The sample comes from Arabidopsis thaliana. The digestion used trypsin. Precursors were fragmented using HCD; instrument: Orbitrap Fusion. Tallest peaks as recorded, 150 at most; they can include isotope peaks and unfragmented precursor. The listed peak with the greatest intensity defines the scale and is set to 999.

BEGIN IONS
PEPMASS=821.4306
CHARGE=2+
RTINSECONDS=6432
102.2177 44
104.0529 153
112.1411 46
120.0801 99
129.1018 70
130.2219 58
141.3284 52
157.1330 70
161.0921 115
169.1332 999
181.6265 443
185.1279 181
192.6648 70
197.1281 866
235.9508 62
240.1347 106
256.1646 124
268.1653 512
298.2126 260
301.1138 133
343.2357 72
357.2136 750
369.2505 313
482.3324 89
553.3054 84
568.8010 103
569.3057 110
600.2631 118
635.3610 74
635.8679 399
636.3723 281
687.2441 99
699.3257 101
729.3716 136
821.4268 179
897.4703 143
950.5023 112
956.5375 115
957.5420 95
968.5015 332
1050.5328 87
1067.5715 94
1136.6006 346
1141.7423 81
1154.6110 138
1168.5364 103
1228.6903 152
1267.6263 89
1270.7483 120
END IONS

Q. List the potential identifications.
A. {"LALALGDENAVSMPVAA": "near certain, 99%"}

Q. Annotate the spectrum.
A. Imm-M (104.0529) | a2 (157.1330) | y2 (161.0921) | b2 (185.1279) | internal ALA (256.1646) | internal PVA (268.1653) | b3 (298.2126) | y4 (357.2136) | b4 (369.2505) | b5 (482.3324) | precursor^2 (821.4268) | b9 (897.4703) | b10-H2O (950.5023) | b10 (968.5015) | b11-NH3 (1050.5328) | b11 (1067.5715) | b12-H2O (1136.6006) | b12 (1154.6110) | b13-H2O (1267.6263)

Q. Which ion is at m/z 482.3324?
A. Assignment for m/z 482.3324: b5, i.e. the first 5 residues (LALAL), charge 1+.